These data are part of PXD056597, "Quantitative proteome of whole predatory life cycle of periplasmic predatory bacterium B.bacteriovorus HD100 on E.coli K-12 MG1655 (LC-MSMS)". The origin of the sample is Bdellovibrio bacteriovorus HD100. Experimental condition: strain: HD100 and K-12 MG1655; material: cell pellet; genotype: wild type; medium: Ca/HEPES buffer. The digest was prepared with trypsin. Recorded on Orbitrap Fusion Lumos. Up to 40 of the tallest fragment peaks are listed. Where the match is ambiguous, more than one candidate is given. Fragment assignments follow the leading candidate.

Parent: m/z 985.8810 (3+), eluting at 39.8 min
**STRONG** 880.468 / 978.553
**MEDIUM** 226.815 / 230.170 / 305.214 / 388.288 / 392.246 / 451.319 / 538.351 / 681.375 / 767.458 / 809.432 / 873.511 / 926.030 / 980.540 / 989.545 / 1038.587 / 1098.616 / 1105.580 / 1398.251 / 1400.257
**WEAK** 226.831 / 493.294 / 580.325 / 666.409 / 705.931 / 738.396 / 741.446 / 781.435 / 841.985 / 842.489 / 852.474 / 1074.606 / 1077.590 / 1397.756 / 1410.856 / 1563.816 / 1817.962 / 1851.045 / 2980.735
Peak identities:
451.319  y1 +K(tmtpro)
538.351  y2 +S
666.409  y3 +Q
767.458  y4 +T
978.553  y6 +PN
1410.856  y7 +K(tmtpro)
705.931  y7^2
741.446  y8^2 +A
841.985  y10^2 +SN
1851.045  y12 +PA
926.030  y12^2
1038.587  y14^2 +PQ
392.246  b1 +(tmtpro)-S
493.294  b2 +T
580.325  b3 +S
681.375  b4 +T
738.396  b5 +G
809.432  b6 +A
880.468  b7 +A
1105.580  b9 +PQ
989.545  b15^2
980.540  b15-H2O^2
781.435  a6
852.474  a7
1077.590  a9
873.511  internal PASNAK(tmtpro)
305.214  cleaved tag
842.489  y10^2 13C
Leading candidate: (tmtpro)-STSTGAAPQPASNAK(tmtpro)PNTQSK(tmtpro) (confidence 99%)
Modifications: a TMTpro tag on the N-terminus, a TMTpro tag on K15 and a TMTpro tag on K21
Monoisotopic mass: 2954.6243 Da
Precursor mass error: -1.1 ppm
Explained intensity: 80%
Cleavages seen: 16 of 20
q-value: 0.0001
Protein: Putative phosphate regulon protein (Bd2761, Q6MJL4)
Residues: 297-317
Organism: Bdellovibrio bacteriovorus